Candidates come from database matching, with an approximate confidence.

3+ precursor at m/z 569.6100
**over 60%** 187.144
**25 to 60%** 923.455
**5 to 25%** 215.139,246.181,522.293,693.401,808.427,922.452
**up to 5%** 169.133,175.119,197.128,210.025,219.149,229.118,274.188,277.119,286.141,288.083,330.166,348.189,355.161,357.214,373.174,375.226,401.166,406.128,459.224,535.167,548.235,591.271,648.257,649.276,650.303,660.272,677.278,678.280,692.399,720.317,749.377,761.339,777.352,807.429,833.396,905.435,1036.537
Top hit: M[Oxidation]EEEILLLEDQNSK
How sure: probable
Runners-up: nothing close
Chemical formula: C71H119N17O29S | Precursor error: +0.1 ppm | Matched intensity: 7% | Order not shown by the fragments: M1-E3, D10-Q11, N12-K14
Annotated peaks: 348.189 y3 +NSK, 591.271 y5 +DQ, 720.317 y6 +E, 833.396 y7 +L, 406.128 b3 +M[Oxidation]EE, 535.167 b4 +E, 648.257 b5 +I, 761.339 b6 +L, 459.224 y4-NH3

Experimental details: The biological material was derived from Homo sapiens. Peptides were generated by digestion with trypsin. Measured on Orbitrap Exploris 240 (HCD).